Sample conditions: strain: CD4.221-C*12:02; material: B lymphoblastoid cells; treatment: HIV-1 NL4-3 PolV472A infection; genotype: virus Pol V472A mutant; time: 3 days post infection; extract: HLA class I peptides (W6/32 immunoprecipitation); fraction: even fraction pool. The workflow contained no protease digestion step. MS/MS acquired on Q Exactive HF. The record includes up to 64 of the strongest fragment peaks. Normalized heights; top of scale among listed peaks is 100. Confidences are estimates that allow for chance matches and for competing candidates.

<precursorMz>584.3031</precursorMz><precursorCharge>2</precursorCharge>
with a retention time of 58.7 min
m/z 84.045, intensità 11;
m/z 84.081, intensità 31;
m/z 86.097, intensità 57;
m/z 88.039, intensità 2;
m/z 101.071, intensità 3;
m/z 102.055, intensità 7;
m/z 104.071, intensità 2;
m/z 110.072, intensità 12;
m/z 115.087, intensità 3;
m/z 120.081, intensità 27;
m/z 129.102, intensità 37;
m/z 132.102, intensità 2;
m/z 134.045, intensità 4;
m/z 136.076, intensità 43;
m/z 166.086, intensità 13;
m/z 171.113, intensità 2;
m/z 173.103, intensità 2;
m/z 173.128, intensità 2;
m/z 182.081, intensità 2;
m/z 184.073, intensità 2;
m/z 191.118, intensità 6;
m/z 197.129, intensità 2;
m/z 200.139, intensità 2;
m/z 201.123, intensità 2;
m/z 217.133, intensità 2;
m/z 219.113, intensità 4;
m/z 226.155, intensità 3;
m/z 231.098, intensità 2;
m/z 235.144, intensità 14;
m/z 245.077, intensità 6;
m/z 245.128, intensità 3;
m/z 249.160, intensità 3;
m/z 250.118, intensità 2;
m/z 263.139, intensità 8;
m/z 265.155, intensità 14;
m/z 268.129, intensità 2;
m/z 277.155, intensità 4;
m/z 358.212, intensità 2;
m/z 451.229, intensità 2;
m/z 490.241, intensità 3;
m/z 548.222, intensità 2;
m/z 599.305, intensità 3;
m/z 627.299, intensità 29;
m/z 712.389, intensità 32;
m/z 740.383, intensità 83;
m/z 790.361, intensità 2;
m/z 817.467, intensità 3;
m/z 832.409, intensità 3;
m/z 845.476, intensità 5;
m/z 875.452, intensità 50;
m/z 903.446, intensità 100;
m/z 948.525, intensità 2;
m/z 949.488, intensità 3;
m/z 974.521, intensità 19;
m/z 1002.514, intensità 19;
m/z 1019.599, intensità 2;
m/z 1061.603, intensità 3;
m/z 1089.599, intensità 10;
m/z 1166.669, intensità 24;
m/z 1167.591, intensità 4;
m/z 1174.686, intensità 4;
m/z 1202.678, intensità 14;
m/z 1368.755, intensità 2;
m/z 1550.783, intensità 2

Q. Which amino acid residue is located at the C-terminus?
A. Phenylalanine (F).

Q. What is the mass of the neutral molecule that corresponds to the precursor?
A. Neutral mass = 2 × (m/z − 1.00728) = 1166.592 Da.

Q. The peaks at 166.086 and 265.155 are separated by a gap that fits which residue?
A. That is a gap of 99.069, so it matches valine (V) (residue mass 99.068).

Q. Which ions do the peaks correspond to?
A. y1+ = 166.086, y2+ = 265.155, y7+ = 949.488, b2+ = 219.113, b4+ = 490.241, b5+ = 627.299, b6+ = 740.383, b7+ = 903.446, b8+ = 1002.514, a2+ = 191.118, a5+ = 599.305, a6+ = 712.389, a7+ = 875.452, a8+ = 974.521, parent+ = 1167.591, internal-YV-CO = 235.144, internal-LY-CO = 249.160, internal-YV = 263.139, internal-LY = 277.155, L/I immonium = 86.097, D immonium = 88.039, H immonium = 110.072, F immonium = 120.081, Y immonium = 136.076

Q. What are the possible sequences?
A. AFDRHLYVF
ID confidence: 0.99

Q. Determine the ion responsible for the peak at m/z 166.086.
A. Ion: y1+. m/z: 166.086. Corresponds to the last residue (F), charge 1+.

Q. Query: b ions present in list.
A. b2, b4, b5, b6, b7 and b8.

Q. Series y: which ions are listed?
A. y1, y2 and y7.